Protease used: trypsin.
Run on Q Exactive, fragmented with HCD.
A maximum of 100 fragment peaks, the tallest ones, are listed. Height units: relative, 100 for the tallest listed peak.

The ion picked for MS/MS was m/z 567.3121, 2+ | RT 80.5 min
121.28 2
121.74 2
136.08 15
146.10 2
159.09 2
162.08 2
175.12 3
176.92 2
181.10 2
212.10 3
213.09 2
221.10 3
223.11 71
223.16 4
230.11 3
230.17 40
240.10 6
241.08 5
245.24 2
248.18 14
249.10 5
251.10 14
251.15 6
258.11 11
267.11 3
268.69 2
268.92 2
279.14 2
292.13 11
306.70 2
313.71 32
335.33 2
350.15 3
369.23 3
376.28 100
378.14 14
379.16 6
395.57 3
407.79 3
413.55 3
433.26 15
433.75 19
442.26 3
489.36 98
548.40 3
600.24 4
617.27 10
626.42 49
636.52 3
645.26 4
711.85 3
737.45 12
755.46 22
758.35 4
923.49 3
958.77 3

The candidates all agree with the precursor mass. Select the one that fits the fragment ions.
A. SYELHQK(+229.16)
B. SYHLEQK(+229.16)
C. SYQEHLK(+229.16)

Answer C: SYQEHLK(+229.16). Count of matched b and y ions: 4 for A, 4 for B and 9 for C.

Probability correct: 98%
Assigned peaks: 136.08 -> imm Y, 223.11 -> a2, 223.16 -> int(HL-CO), 230.11 -> int(QE-CO), 230.17 -> cleaved tag, 240.10 -> int(QE-H2O), 249.10 -> int(EH-H2O), 251.10 -> b2, 251.15 -> int(HL), 258.11 -> int(QE), 267.11 -> int(EH), 292.13 -> int(YQ), 369.23 -> y4-H2O²⁺, 376.28 -> y1, 379.16 -> b3, 433.26 -> y5-H2O²⁺, 433.75 -> y5-NH3²⁺, 442.26 -> y5²⁺, 489.36 -> y2, 617.27 -> a5, 626.42 -> y3, 645.26 -> b5, 737.45 -> y4-H2O, 755.46 -> y4, 758.35 -> b6